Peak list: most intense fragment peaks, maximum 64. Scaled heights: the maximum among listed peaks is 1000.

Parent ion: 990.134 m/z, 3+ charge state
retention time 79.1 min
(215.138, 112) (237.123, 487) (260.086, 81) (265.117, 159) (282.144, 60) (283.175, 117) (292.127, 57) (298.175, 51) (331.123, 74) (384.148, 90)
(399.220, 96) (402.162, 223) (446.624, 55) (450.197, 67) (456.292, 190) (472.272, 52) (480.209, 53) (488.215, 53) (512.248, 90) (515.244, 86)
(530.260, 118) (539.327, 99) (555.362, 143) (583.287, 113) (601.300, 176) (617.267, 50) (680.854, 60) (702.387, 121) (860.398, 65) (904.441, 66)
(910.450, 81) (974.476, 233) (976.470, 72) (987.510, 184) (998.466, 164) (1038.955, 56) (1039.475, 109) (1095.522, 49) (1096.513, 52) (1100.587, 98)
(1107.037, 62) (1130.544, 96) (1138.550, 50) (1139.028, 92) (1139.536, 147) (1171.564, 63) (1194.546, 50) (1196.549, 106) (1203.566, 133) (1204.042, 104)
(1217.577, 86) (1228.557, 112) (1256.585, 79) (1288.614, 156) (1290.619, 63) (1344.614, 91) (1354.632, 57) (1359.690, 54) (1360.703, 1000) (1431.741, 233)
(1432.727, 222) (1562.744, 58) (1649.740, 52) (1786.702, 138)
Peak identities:
* 480.209 = y4
* 617.267 = y5 +H
* 974.476 = y8 +PIF
* 1130.544 = y10 +GV
* 1217.577 = y11 +S
* 1354.632 = y12 +H
* 860.398 = y15^2 +CVY
* 1038.955 = y18^2 +EEV
* 1095.522 = y19^2 +L
* 1139.028 = y20^2 +S
* 1203.566 = y21^2 +E
* 1288.614 = y23^2 +GL
* 265.117 = b2 +TY
* 450.197 = b4 +QG
* 1107.037 = y20-64^2
* 1194.546 = y21-18^2
* 237.123 = a2
* 1139.536 = y20^2+i
Match: TYQGLESLEEVCVYHSGVPIFHEGM(ox)K
Estimated confidence: confident
Molecular formula: C132H198N32O42S2; Explained intensity: 27%; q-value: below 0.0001
Likely co-fragmented peptide: SGDAAIVDM(ox)VPGKPM(ox)CVESFSDYPPLGR, 3+, precursor 990.80. Ions: b3 260.086, b4 331.123, b5 402.162, b6 515.244, y5 539.327, y6 702.387, y8 904.441, y10 1138.550

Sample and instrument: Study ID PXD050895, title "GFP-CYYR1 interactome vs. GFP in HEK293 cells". Organism of origin: Homo sapiens. Experimental condition: strain: HEK293; material: cell lysate; extract: GFP-Trap affinity pull-down. Proteolysis: trypsin. Instrument and fragmentation method: Q Exactive HF-X, HCD.